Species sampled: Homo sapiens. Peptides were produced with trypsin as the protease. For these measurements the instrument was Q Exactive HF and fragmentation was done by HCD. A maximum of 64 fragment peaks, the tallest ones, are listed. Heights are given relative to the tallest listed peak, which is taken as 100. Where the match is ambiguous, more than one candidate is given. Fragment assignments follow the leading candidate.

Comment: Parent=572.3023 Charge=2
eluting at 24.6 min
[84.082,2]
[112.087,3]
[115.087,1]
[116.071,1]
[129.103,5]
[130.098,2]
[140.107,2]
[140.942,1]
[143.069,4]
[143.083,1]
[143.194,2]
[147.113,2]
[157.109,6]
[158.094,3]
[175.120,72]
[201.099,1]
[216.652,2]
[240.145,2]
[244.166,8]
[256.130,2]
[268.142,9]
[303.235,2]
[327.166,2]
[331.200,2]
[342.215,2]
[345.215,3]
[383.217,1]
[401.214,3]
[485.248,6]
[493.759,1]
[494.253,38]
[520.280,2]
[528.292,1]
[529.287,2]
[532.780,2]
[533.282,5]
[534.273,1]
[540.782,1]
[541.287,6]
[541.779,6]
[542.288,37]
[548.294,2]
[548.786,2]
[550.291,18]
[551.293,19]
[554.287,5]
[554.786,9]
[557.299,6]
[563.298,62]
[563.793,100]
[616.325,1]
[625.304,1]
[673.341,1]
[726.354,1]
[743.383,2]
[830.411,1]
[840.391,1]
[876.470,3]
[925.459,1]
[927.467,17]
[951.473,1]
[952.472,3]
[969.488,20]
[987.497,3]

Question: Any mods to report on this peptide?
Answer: Yes, list cyclisation to pyroglutamate on the N-terminus.

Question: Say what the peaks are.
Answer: 112.087 -> immonium R-NH3, 157.109 -> y1-H2O, 158.094 -> y1-NH3, 175.120 -> y1, 240.145 -> a2, 268.142 -> b2, 485.248 -> b9(2+), 563.298 -> prec-H2O(2+), 563.793 -> prec-NH3(2+), 625.304 -> b6, 673.341 -> y6-NH3, 726.354 -> b7, 876.470 -> y8, 951.473 -> b9-H2O, 969.488 -> b9

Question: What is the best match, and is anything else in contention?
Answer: (pyro)-QRVSGNTSRR
How sure: firm